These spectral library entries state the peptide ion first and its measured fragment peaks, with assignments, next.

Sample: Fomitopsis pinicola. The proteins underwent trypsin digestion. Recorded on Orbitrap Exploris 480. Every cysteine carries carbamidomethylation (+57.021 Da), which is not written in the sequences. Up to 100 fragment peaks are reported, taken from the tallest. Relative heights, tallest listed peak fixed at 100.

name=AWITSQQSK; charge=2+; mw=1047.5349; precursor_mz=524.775
129.102 (Intensität 22) = y1-H2O
132.160 (Intensität 7)
147.113 (Intensität 10) = y1
154.197 (Intensität 6)
158.964 (Intensität 11)
169.134 (Intensität 16)
175.120 (Intensität 10)
187.087 (Intensität 12)
226.530 (Intensität 33)
226.562 (Intensität 100)
234.144 (Intensität 7) = y2
258.123 (Intensität 17) = b2
260.200 (Intensität 7)
272.173 (Intensität 7)
345.177 (Intensität 6) = y3-NH3
348.855 (Intensität 6)
369.226 (Intensität 16)
426.002 (Intensität 7)
443.028 (Intensität 8)
451.265 (Intensität 10)
451.758 (Intensität 32)
460.266 (Intensität 33)
504.947 (Intensität 51)
507.297 (Intensität 9)
515.805 (Intensität 14)
577.292 (Intensität 9) = y5
678.340 (Intensität 17) = y6
791.438 (Intensität 18)
Certainty: confident

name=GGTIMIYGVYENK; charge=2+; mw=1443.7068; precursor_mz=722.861
129.103 (Intensität 13) = y1-H2O
135.349 (Intensität 5)
136.076 (Intensität 10) = immonium Y
154.867 (Intensität 6)
159.093 (Intensität 7)
175.119 (Intensität 7)
187.145 (Intensität 8) = internal-TI-CO
198.087 (Intensität 8) = b3-H2O
215.141 (Intensität 6) = internal-TI
216.099 (Intensität 18) = b3
217.137 (Intensität 12)
226.537 (Intensität 100)
226.569 (Intensität 64)
261.156 (Intensität 14) = y2
283.177 (Intensität 18)
301.187 (Intensität 7) = a4
311.171 (Intensität 10) = b4-H2O
329.132 (Intensität 6)
329.183 (Intensität 13) = b4
347.142 (Intensität 6)
372.184 (Intensität 7) = y3-H2O
390.197 (Intensität 7) = y3
442.215 (Intensität 7) = b5-H2O
553.265 (Intensität 17) = y4
594.582 (Intensität 6)
595.234 (Intensität 5)
709.349 (Intensität 17) = y6
872.416 (Intensität 32) = y7
985.501 (Intensität 18) = y8
986.489 (Intensität 10)
1116.538 (Intensität 22) = y9
Certainty: confident

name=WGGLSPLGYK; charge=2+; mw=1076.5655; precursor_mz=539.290
120.081 (Intensität 43)
123.318 (Intensität 6)
129.102 (Intensität 25) = y1-H2O
130.050 (Intensität 10)
130.065 (Intensität 20)
130.086 (Intensität 10) = y1-NH3
132.081 (Intensität 19)
136.076 (Intensität 90) = immonium Y
141.178 (Intensität 6)
147.077 (Intensität 12)
147.113 (Intensität 14) = y1
155.082 (Intensität 19)
159.077 (Intensität 10)
159.092 (Intensität 67) = immonium W
170.060 (Intensität 59)
175.119 (Intensität 15)
226.551 (Intensität 100)
227.081 (Intensität 12)
235.144 (Intensität 55)
248.285 (Intensität 7)
263.139 (Intensität 25)
284.103 (Intensität 11)
286.120 (Intensität 9)
293.114 (Intensität 9)
301.013 (Intensität 8)
301.129 (Intensität 8) = b3
367.195 (Intensität 10) = y3
392.183 (Intensität 12)
447.137 (Intensität 7)
529.249 (Intensität 7)
530.776 (Intensität 8) = precursor-NH3²⁺
575.330 (Intensität 42)
577.334 (Intensität 21) = y5
664.365 (Intensität 18) = y6
688.413 (Intensität 44)
741.386 (Intensität 10)
778.468 (Intensität 7)
817.454 (Intensität 68) = y8-NH3
834.468 (Intensität 9) = y8
891.496 (Intensität 45) = y9
904.454 (Intensität 12)
980.522 (Intensität 22)
Certainty: confident